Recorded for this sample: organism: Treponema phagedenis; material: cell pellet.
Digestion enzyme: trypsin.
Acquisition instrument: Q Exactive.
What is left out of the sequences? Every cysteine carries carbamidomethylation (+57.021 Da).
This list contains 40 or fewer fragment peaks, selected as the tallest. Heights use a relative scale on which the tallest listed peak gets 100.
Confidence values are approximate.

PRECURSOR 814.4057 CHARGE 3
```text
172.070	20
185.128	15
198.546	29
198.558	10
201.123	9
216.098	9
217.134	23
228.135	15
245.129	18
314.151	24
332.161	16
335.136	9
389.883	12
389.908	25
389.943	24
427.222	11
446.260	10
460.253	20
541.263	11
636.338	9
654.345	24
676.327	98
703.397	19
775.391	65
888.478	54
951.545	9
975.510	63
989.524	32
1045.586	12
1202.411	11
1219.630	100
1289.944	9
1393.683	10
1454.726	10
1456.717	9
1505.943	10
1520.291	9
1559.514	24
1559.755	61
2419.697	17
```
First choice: GNYPSELNISFPFSLVSENAQK - 0.90
Precursor error: +1.7 ppm
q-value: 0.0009
Assignments:
| m/z | ion |
|---|---|
| 1219.630 | y11 |
| 676.327 | y6 |
| 775.391 | y7 |
| 975.510 | y9 |
| 888.478 | y8 |
| 314.151 | int(SFP-H2O) |
| 654.345 | int(PSELNI) |
| 217.134 | int(FP-CO) |
| 172.070 | b2 |
| 460.253 | y4 |
| 245.129 | int(FP) |
| 332.161 | int(SFP) |
| 228.135 | int(LN) |
| 541.263 | int(PSELN) |
| 427.222 | int(PSEL) |
| 335.136 | b3 |
| 201.123 | int(IS) |
Another precursor seems to contribute: AINPVETLLVADSMTGQSAVDIAK (3+), giving b2 185.128, y4 446.260, y7 703.397, b9 951.545, y10 989.524